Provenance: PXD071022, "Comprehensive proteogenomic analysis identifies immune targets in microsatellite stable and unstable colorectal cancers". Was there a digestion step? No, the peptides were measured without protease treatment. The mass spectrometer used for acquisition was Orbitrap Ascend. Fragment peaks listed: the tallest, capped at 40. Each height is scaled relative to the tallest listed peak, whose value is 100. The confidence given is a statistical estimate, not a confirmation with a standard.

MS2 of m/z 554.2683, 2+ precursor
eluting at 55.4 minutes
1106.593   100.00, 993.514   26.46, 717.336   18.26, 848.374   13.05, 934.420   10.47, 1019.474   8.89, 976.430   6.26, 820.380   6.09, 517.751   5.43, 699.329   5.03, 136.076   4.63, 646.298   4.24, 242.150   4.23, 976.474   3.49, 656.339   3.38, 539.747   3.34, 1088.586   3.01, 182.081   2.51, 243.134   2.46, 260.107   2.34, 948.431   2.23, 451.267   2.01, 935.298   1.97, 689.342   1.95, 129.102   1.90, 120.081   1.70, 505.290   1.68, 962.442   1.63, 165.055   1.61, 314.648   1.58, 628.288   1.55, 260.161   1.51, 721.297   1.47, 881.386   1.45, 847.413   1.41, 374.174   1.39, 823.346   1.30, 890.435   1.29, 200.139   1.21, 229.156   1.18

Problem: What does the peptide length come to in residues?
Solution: Peptide length = 9 residues.

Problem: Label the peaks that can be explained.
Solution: 260.161 [y2+ +QI] | 646.298 [b5+] | 717.336 [b6+ +A] | 848.374 [b7+ +M] | 976.430 [b8+ +Q] | 242.150 [y2-H2O+] | 243.134 [y2-NH3+] | 374.174 [y3-NH3+] | 628.288 [b5-H2O+] | 314.648 [b5-H2O++] | 699.329 [b6-H2O+] | 689.342 [a6+] | 820.380 [a7+]

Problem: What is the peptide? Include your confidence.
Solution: REMQTAMQI (near certain, 99%)

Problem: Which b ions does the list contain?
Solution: b5, b6, b7 and b8.

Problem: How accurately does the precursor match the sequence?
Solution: The theoretical m/z is 554.2679, which gives an error of +0.7 ppm.